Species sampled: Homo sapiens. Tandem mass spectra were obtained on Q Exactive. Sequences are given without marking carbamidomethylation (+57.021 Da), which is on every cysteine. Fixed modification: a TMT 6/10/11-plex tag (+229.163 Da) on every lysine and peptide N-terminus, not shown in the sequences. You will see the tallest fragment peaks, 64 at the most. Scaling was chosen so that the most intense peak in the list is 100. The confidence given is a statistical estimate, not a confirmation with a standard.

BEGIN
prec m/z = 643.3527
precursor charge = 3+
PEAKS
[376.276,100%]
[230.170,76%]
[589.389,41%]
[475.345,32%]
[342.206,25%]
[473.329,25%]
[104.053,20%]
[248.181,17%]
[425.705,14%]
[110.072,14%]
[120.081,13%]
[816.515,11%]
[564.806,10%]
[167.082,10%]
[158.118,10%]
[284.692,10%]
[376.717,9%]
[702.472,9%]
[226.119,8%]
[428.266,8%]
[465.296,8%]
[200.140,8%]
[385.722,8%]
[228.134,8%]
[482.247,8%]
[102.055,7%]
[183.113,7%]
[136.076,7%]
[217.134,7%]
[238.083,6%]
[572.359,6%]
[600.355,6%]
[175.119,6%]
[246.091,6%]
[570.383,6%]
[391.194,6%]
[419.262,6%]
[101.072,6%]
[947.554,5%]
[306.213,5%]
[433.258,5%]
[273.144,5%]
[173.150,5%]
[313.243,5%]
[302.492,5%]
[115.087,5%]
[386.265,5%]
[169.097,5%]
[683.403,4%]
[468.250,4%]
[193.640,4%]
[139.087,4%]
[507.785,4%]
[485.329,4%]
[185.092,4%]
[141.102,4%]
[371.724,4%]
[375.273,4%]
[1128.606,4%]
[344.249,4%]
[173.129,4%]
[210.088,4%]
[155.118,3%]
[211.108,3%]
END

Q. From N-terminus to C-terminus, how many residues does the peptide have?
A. It contains 12 residues.

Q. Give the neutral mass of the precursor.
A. 1927.036 Da = 3 × (m/z − 1.00728).

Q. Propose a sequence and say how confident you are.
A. RLS[Phospho]DSIMNLNVK [99%]

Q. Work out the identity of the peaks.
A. 376.28: y1 +K | 475.35: y2 +V | 589.39: y3 +N | 702.47: y4 +L | 816.52: y5 +N | 947.55: y6 +M | 193.64: b1++ +R | 391.19: b4++ +LS[Phospho]D | 572.36: y3-NH3 | 284.69: b3-H3PO4++ | 683.40: b4-H3PO4 | 342.21: b4-H3PO4++ | 385.72: b5-H3PO4++ | 425.71: b5-H2O++ | 482.25: b6-H2O++ | 507.79: b7-H3PO4++ | 1128.61: b8-H3PO4 | 564.81: b8-H3PO4++ | 200.14: int(NL-CO) | 228.13: int(NL) | 246.09: int(MN) | 104.05: Imm-M | 230.17: tag ion

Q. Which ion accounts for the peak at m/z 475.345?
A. The peak at m/z 475.345 is the ion y2, which here means the last 2 residues (VK), charge 1+.

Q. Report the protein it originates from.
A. Nuclear receptor-interacting protein 1 (NRIP1, P48552), residues 100 to 111.

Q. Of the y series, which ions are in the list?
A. y1, y2, y3, y4, y5 and y6.